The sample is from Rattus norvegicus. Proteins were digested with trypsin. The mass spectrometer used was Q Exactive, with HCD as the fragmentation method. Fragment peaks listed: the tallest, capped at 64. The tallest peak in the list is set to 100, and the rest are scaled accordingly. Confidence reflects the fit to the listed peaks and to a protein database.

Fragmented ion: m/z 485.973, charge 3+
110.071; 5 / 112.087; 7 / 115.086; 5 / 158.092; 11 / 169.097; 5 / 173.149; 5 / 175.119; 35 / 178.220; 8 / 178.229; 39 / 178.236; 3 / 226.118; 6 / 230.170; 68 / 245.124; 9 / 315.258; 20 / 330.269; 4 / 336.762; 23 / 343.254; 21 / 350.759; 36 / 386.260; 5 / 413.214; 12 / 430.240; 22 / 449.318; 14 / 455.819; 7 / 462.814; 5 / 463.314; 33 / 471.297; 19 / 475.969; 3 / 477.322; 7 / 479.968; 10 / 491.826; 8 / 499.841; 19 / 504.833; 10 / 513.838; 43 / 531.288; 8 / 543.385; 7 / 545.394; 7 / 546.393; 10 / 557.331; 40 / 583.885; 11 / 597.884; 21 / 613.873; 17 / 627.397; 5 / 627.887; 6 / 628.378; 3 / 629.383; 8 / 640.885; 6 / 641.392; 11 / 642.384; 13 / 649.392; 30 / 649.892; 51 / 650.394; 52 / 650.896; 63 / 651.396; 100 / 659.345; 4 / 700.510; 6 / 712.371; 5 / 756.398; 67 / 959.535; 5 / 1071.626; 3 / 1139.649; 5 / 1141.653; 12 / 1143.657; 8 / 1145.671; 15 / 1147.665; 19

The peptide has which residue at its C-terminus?
Arginine [R].

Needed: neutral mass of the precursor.
It comes to 1454.897 Da, via (m/z − 1.00728) × 3.

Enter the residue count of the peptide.
Its length is 9 residues.

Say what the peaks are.
175.119 is y1, 430.240 is y4, 531.288 is y5, 659.345 is y6, 756.398 is y7, 557.331 is y8++, 343.254 is b1, 700.510 is b2, 350.759 is b2++, 463.314 is b4++, 513.838 is b5++, 597.884 is b7++, 641.392 is b8++, 158.092 is y1-NH3, 245.124 is y2-NH3, 413.214 is y4-NH3, 504.833 is b5-H2O++, 315.258 is a1, 479.968 is prec-H2O+++, 112.087 is immonium R-NH3, 230.170 is intact tag

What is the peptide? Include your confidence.
1) [TMT6plex]-IK[TMT6plex]PQTPASR (high)

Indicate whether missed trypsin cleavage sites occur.
There are none.

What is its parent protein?
Peroxiredoxin-like 2A (Prxl2a, Q6AXX6), residues 219 to 227; the same sequence is also encoded elsewhere (other genes: 1).

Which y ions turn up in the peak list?
y1, y4, y5, y6, y7 and y8.